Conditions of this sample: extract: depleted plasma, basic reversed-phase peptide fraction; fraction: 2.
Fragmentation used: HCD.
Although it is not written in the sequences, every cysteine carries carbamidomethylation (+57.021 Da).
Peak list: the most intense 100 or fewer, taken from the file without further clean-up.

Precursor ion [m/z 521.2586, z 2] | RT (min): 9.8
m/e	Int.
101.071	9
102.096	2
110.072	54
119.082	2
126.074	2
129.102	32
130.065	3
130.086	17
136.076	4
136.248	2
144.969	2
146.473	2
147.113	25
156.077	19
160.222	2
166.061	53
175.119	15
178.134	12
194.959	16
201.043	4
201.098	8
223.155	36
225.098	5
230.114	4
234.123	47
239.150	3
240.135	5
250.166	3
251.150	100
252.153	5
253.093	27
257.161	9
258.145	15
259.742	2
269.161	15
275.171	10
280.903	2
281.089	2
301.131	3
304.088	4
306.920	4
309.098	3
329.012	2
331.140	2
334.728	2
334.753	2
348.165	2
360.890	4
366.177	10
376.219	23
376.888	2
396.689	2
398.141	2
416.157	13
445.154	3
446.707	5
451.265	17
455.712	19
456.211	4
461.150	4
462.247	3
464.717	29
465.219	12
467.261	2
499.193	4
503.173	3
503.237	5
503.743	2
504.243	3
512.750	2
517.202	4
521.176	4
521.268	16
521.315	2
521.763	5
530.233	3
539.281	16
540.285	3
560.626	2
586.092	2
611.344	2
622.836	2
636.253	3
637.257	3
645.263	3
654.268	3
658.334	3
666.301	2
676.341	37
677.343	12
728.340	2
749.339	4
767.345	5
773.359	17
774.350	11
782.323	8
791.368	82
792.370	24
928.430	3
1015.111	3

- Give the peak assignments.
  * 147.113 = y1+ +K
* 275.171 = y2+ +Q
* 376.219 = y3+ +T
* 539.281 = y4+ +Y
* 676.341 = y5+ +H
* 791.368 = y6+ +N(+0.98)
* 928.430 = y7+ +H
* 464.717 = y7++
* 251.150 = b2+ +LH
* 366.177 = b3+ +N(+0.98)
* 503.237 = b4+ +H
* 666.301 = b5+ +Y
* 767.345 = b6+ +T
* 129.102 = y1-H2O+
* 130.086 = y1-NH3+
* 257.161 = y2-H2O+
* 258.145 = y2-NH3+
* 521.268 = y4-H2O+
* 658.334 = y5-H2O+
* 773.359 = y6-H2O+
* 455.712 = y7-H2O++
* 348.165 = b3-H2O+
* 749.339 = b6-H2O+
* 223.155 = a2+
* 512.750 = precursor-NH3++
* 225.098 = HN(+0.98)-CO internal
* 230.114 = TQ internal
* 253.093 = HN(+0.98) internal
* 301.131 = HY internal
* 416.157 = N(+0.98)HY internal
* 517.202 = N(+0.98)HYT internal
* 530.233 = HYTQ internal
* 101.071 = imm(Q)
* 110.072 = imm(H)
* 136.076 = imm(Y)
* 252.153 = b2+ isotope
* 456.211 = y7-H2O++ isotope
* 465.219 = y7++ isotope
* 504.243 = b4+ isotope
* 540.285 = y4+ isotope
* 677.343 = y5+ isotope
* 792.370 = y6+ isotope

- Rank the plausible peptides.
  1) LHN(+0.98)HYTQK	very strong, 99%

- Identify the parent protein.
  Immunoglobulin gamma-1 heavy chain (P0DOX5), residues 434 to 441 (other genes whose proteins hold it: 3).

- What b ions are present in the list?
  b2, b3, b4, b5 and b6.